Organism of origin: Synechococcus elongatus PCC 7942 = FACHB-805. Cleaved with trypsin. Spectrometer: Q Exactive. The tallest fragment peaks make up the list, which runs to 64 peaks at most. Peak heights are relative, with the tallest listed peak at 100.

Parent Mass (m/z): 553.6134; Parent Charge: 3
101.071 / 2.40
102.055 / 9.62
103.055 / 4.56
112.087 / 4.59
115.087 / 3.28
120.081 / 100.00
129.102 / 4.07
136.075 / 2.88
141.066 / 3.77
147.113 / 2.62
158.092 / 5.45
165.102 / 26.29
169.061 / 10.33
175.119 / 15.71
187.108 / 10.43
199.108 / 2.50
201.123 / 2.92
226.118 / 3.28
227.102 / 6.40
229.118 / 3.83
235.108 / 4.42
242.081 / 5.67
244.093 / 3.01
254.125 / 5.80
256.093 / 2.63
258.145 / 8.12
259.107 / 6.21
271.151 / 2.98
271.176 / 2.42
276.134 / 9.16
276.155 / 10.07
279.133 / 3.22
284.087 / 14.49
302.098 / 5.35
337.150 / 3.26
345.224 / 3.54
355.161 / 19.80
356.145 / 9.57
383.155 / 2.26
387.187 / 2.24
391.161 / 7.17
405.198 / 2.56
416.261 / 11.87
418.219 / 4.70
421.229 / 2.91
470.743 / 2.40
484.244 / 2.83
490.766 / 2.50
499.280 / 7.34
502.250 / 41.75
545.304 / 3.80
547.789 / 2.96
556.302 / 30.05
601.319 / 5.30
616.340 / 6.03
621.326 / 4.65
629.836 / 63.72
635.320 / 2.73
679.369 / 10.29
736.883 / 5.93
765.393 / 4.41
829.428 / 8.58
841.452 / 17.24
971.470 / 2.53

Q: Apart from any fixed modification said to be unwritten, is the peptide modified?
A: Modifications to report: none.

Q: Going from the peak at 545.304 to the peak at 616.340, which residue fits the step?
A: The residue matching the gap of 71.036 is alanine (A), residue mass 71.037.

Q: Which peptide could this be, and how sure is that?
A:
1) EGDVFNRPQAEAGLR (prob. 0.99)

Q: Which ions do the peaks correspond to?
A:
immonium F 120.081
y11^2 629.836
y10^2 556.302
y8 841.452
y1 175.119
b3-18 284.087
y4 416.261
b2-18 169.061
y12^2 679.369
a1 102.055
y9^2 499.280
y6 616.340
y13^2 736.883
y1-17 158.092
b3 302.098
internal FNR 418.219
y11-17^2 621.326
immonium R-17 112.087
y14^2 765.393
y5 545.304
y3 345.224
internal PQ 226.118
internal NR 271.151
y10-17^2 547.789
y8^2 421.229
y9-17^2 490.766
y2-17 271.176
immonium Q 101.071
b4-18 383.155

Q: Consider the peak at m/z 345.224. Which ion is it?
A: That's y3 at m/z 345.224, in other words the last 3 residues (GLR), charge 1+.

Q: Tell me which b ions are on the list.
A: b3.

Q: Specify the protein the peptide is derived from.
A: Outer envelope membrane protein (Synpcc7942_0928, Q31PR1), residues 310 to 324; it is shared, with other genes numbering 1.

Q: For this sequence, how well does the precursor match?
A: Error in ppm: +0.7 (calculated m/z 553.6130).